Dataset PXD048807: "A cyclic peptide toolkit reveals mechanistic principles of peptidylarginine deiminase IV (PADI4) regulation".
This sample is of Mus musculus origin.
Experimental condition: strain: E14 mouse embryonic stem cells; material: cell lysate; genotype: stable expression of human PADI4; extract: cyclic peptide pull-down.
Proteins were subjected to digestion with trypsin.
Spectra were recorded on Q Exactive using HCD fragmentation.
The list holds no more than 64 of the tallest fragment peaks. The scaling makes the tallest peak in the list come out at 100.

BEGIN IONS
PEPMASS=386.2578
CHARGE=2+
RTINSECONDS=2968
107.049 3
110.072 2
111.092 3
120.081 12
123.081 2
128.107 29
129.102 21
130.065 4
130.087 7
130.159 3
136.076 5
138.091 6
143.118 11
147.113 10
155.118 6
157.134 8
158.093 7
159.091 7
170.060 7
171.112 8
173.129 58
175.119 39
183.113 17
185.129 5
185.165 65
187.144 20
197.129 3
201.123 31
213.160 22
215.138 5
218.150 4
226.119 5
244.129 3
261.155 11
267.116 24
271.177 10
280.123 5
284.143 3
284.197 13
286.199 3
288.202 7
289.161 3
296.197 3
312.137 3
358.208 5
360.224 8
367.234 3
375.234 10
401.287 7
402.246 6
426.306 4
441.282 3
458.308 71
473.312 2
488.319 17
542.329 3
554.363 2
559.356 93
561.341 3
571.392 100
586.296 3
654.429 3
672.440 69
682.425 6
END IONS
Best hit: VTLGLIR, probability 50%; alternatively VLALSLR, probability 35%
Precursor neutral mass: 770.501 Da
Assignments, assuming the first: y1 175.12, y2 288.20, y3 401.29, y4 458.31, y5 571.39, y5 2+ 286.20, y6 672.44, b2 201.12, y1-NH3 158.09, y2-NH3 271.18, y4-NH3 441.28, y5-NH3 554.36, y6-H2O 654.43, b2-H2O 183.11, b3-H2O 296.20, a2 173.13, int. LG-CO 143.12, int. LG 171.11, int. TL-CO 187.14, int. TL-H2O 197.13, int. TL 215.14, int. LGL 284.20